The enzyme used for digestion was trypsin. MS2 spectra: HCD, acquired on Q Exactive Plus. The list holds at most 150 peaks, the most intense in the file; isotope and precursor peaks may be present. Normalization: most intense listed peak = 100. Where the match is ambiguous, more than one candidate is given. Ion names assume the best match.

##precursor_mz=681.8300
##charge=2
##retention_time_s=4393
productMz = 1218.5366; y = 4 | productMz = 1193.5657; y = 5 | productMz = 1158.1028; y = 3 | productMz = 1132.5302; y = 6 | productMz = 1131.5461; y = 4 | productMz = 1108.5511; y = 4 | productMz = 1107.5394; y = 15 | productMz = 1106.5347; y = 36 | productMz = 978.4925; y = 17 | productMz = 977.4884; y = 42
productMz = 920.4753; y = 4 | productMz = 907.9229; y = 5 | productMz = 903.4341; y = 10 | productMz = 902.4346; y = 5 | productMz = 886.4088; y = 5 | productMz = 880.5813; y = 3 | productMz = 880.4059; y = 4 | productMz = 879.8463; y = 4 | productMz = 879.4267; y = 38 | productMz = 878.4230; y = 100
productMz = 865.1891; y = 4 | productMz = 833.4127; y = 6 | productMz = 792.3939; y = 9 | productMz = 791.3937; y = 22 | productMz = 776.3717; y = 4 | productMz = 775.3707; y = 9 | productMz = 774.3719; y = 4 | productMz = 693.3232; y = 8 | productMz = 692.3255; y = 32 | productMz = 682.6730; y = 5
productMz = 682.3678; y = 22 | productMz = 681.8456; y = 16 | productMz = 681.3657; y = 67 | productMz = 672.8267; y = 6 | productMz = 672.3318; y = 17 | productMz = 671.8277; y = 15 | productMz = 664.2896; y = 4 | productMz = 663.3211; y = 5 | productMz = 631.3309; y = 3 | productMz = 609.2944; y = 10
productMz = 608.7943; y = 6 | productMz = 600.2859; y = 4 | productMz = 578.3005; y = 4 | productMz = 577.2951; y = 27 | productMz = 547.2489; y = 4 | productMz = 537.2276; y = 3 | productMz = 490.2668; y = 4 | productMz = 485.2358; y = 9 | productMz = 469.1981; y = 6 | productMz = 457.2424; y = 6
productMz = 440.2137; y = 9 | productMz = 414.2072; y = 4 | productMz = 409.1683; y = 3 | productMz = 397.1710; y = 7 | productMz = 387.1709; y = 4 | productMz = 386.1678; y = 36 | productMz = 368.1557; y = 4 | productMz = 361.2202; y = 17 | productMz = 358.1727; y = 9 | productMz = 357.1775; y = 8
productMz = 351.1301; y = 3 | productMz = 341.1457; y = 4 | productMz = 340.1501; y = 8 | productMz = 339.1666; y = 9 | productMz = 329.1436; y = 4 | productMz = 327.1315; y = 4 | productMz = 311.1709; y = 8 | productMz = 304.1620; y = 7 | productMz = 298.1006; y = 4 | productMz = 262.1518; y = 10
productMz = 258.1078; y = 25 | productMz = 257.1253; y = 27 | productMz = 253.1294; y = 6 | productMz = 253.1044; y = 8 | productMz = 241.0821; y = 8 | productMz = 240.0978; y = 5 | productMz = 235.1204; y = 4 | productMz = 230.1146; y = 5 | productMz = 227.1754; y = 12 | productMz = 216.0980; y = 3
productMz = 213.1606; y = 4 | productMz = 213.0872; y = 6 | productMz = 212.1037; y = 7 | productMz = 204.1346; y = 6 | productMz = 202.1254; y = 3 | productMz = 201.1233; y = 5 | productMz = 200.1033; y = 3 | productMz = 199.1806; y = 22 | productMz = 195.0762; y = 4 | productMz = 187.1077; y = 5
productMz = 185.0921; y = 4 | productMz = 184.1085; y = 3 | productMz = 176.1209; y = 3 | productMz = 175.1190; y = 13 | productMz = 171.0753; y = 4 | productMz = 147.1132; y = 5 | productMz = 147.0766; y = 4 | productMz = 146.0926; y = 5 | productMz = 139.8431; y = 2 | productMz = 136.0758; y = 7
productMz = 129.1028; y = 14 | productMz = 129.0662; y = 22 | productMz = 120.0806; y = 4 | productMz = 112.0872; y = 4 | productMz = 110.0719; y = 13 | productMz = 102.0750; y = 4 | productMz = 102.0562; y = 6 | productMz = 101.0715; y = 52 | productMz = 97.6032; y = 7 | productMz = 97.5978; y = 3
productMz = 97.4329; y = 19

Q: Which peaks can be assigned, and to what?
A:
m/z 878.42: y8
m/z 101.07: a2
m/z 977.49: y9
m/z 879.43: y8 iso1
m/z 386.17: b4
m/z 1106.53: y10
m/z 692.33: y6
m/z 257.13: b3
m/z 577.30: y5
m/z 258.11: int QE
m/z 129.07: b2
m/z 791.39: y7
m/z 361.22: y3
m/z 978.49: y9 iso1
m/z 1107.54: y10 iso1
m/z 175.12: y1
m/z 262.15: y2
m/z 485.24: b5
m/z 339.17: int QEV-H2O
m/z 792.39: y7 iso1
m/z 358.17: a4
m/z 357.18: int QEV
m/z 693.32: y6 iso1
m/z 457.24: a5
m/z 608.79: y11-H2O++
m/z 102.06: Imm-E
m/z 230.11: int QE-CO
m/z 187.11: int VS
m/z 240.10: b3-NH3
m/z 490.27: y4
m/z 774.37: y7-NH3
m/z 387.17: b4 iso1
m/z 1108.55: y10 iso2
m/z 102.08: a2 iso1
m/z 368.16: b4-H2O
m/z 329.14: int AQE
m/z 578.30: y5 iso1
m/z 112.09: Imm-R-NH3
m/z 200.10: int AQ
m/z 176.12: y1 iso1

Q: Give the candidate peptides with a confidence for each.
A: GAQEVSVDSEVSR (0.99)

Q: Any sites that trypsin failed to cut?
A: Zero.

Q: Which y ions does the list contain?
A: y1, y2, y3, y4, y5, y6, y7, y8, y9 and y10.